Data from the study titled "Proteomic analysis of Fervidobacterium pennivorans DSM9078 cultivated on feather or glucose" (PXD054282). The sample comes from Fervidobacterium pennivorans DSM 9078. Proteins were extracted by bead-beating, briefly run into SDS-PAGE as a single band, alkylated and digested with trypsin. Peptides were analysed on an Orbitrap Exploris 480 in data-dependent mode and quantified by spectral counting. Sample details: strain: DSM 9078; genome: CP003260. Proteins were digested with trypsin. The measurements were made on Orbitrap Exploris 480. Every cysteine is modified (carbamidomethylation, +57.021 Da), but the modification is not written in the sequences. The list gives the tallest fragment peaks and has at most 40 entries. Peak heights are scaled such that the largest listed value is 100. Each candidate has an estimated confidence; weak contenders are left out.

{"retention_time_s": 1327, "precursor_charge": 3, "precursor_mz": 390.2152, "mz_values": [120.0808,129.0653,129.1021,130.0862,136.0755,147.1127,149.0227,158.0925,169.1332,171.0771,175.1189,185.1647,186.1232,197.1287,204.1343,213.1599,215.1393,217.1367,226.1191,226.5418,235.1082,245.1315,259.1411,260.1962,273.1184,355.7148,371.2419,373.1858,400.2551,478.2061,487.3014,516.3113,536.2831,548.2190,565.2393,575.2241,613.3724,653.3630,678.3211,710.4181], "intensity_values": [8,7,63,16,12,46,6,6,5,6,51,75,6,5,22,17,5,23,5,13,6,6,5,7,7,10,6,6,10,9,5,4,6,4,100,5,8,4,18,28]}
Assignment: TDNKPPEIVR, probability 80%; or another sequence or form, probability 20%
Observed mass: 1167.624 Da
What each peak is:
175.1189  y1
710.4181  y6
355.7148  y6^2
613.3724  y5
158.0925  y1-NH3
516.3113  y4